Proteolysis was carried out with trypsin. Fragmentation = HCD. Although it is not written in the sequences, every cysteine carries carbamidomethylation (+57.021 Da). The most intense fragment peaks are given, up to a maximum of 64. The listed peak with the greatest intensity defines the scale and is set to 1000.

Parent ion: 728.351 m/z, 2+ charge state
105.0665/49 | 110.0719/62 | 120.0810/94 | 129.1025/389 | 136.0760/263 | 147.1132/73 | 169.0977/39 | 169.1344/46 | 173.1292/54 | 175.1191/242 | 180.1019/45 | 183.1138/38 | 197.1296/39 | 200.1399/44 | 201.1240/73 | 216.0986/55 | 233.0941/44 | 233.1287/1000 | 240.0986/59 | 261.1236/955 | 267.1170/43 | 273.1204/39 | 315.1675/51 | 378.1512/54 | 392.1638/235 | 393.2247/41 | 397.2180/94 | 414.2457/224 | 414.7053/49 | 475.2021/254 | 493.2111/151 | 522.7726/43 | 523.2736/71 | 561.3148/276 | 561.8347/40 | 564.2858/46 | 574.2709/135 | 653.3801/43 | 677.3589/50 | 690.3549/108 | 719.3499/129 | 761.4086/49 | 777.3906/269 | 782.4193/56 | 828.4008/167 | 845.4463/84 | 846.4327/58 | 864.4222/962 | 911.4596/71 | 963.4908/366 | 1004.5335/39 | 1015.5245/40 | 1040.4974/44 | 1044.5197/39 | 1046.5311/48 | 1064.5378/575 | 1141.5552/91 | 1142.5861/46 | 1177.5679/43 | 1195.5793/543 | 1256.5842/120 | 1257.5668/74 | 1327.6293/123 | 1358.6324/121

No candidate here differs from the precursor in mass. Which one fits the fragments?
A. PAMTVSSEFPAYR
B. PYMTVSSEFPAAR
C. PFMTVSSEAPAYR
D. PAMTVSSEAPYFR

B
b and y ions that find a matching peak: 3 for A, 13 for B, 2 for C and 3 for D.

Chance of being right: 0.99
Ions assigned: 175.1191 y_1, 414.2457 y_4, 561.3148 y_5, 690.3549 y_6, 777.3906 y_7, 864.4222 y_8, 963.4908 y_9, 1064.5378 y_10, 1195.5793 y_11, 1358.6324 y_12, 261.1236 b_2, 392.1638 b_3, 493.2111 b_4, 397.2180 y_4-NH3, 1046.5311 y_10-H2O, 1177.5679 y_11-H2O, 475.2021 b_4-H2O, 574.2709 b_5-H2O, 233.1287 a_2, 719.3499 prec-H2O²⁺, 169.0977 int PA, 173.1292 int TV-CO, 183.1138 int TV-H2O, 201.1240 int TV, 233.0941 int MT, 120.0810 imm(F), 136.0760 imm(Y)